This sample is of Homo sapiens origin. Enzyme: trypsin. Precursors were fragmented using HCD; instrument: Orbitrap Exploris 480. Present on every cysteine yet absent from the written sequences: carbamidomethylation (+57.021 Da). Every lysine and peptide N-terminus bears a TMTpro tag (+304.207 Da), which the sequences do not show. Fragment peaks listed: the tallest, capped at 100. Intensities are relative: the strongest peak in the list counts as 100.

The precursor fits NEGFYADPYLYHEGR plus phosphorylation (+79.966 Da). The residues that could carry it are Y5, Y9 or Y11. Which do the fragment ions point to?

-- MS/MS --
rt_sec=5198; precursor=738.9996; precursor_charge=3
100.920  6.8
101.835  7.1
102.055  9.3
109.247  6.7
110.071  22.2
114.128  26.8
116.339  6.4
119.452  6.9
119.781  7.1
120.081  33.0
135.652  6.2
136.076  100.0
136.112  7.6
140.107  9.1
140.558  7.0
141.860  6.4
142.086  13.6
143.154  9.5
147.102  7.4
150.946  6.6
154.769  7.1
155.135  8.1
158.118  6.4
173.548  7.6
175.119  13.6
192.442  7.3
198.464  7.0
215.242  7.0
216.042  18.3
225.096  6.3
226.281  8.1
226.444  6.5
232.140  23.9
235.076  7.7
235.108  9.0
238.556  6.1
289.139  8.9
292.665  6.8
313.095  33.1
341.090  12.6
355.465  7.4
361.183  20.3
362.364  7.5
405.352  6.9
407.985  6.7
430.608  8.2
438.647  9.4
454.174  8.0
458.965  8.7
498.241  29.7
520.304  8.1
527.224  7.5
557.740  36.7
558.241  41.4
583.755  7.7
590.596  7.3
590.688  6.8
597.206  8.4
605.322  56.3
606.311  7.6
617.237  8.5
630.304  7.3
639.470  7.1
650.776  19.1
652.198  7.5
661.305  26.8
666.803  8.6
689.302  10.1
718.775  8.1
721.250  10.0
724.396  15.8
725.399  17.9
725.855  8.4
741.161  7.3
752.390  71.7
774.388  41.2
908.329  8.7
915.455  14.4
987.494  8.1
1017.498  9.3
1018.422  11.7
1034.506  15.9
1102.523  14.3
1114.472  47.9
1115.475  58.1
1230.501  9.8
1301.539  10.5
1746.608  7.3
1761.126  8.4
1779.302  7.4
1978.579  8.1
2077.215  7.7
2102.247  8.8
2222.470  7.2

Localization to Y9 is in line with y5 at 661.305 and y6 at 774.388; localization to Y11 is not. There is a fit between y8^2+ at 557.740, y10^2+ at 650.776 and y8 at 1114.472 and Y9, and none between y8^2+ at 557.740, y10^2+ at 650.776 and y8 at 1114.472 and Y5. Position of the modification: Y9. Written out: NEGFYADPY[+79.9663]LYHEGR.

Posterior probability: 0.99
Fragment annotation:
imm(Y): 136.076
b4: 752.390
y8 iso1: 1115.475
b3: 605.322
y8: 1114.472
y8^2+ iso1: 558.241
y6: 774.388
y8^2+: 557.740
internal-PY[+79.9663]-CO: 313.095
imm(F): 120.081
y4: 498.241
y5: 661.305
y2: 232.140
imm(H): 110.071
y3: 361.183
y10^2+: 650.776
imm(Y(ph)): 216.042
a4: 724.396
b5: 915.455
y1: 175.119
internal-PY[+79.9663]: 341.090
imm(E): 102.055
internal-YA: 235.108
internal-PY[+79.9663]LY: 617.237
a2: 520.304
internal-PY[+79.9663]L: 454.174